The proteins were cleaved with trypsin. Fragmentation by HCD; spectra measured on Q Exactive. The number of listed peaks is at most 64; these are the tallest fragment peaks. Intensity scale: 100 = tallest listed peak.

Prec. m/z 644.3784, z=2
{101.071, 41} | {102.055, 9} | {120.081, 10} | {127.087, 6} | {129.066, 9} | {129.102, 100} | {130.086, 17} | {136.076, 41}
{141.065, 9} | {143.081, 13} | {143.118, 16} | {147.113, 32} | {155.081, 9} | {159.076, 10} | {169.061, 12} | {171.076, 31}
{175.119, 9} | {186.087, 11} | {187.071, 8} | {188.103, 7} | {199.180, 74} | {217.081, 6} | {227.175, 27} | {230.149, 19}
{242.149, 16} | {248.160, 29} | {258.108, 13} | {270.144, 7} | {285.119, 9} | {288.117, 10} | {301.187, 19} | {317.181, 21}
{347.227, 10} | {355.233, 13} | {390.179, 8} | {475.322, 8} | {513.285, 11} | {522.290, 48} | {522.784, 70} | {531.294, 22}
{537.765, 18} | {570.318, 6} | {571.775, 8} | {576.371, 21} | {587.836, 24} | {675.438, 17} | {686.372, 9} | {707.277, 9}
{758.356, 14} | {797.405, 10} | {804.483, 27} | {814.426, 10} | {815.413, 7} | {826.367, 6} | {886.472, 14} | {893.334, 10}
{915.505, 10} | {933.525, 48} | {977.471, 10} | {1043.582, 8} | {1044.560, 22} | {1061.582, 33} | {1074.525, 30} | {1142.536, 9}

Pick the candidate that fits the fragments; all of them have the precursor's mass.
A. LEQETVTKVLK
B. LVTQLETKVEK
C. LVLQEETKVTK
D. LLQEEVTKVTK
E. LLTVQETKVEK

D, i.e. LLQEEVTKVTK.

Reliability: very strong, 99%
Peak labels:
- y1-H2O, 129.102
- a2, 199.180
- y9-NH3^2, 522.784
- y8, 933.525
- y9-H2O^2, 522.290
- Q immonium, 101.071
- y9, 1061.582
- y1, 147.113
- y2, 248.160
- y7, 804.483
- b2, 227.175
- y10^2, 587.836
- y9-NH3, 1044.560
- y9^2, 531.294
- y5, 576.371
- y2-H2O, 230.149
- y6, 675.438
- y1-NH3, 130.086
- int. LQ, 242.149
- int. QE, 258.108
- b3, 355.233
- y3, 347.227
- y8-H2O, 915.505
- E immonium, 102.055
- y4, 475.322